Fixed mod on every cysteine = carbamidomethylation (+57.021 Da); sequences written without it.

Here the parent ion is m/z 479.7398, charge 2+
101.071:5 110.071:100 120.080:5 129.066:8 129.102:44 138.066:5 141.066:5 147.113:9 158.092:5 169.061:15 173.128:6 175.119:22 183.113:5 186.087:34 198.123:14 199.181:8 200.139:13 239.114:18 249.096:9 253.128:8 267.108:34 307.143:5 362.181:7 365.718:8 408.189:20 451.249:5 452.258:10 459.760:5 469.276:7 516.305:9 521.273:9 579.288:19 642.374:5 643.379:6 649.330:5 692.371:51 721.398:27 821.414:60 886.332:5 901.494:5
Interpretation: HEIFQER
Chance of being right: 99%
Calculated monoisotopic mass: 957.4668 Da
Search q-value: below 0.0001
Fragment annotation: 101.071 (immonium Q); 110.071 (immonium H); 120.080 (immonium F); 158.092 (y1-NH3); 175.119 (y1); 239.114 (a2); 249.096 (b2-H2O); 267.108 (b2); 362.181 (b3-H2O); 579.288 (y4); 692.371 (y5); 821.414 (y6)

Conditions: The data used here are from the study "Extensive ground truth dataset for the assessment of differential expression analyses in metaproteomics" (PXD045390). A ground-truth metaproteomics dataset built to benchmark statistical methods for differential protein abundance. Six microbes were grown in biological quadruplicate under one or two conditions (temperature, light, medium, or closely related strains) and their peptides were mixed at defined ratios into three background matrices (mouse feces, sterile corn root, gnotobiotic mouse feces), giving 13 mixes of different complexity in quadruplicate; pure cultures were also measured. Digestion: trypsin. The mass spectrometer used was Orbitrap Exploris 480, with HCD as the fragmentation method.